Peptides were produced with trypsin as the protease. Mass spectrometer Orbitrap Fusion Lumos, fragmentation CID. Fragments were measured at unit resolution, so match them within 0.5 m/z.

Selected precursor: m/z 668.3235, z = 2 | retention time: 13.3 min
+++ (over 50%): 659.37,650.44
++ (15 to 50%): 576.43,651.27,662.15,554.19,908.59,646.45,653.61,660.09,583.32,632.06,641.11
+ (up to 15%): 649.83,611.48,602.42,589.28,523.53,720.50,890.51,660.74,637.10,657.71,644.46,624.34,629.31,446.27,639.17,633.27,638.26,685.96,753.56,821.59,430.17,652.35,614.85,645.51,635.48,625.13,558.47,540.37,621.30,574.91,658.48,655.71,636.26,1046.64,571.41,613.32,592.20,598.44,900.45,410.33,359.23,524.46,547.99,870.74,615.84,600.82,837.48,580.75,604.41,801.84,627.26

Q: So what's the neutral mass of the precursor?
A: 1334.632 Da. Working: subtract the proton mass 1.00728 from the m/z, then multiply by 2.

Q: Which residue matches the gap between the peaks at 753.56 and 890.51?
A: gap=136.95; residue=histidine (H); residue mass=137.06

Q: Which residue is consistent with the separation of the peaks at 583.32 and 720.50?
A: Delta = 137.18; match: histidine (H) (residue mass 137.06).

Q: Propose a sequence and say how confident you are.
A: SPGSVSTHHSSPR
Confidence in the match: very strong, 99%

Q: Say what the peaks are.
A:
y3 359.23
b5-H2O 410.33
y4 446.27
y11²⁺ 576.43
y5 583.32
b7-H2O 598.44
precursor-H2O²⁺ 659.37
y6 720.50
b8 753.56
y7 821.59
b9 890.51
y8 908.59
b11-H2O 1046.64

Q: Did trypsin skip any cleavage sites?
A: No missed sites.

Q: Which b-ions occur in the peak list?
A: b8 and b9.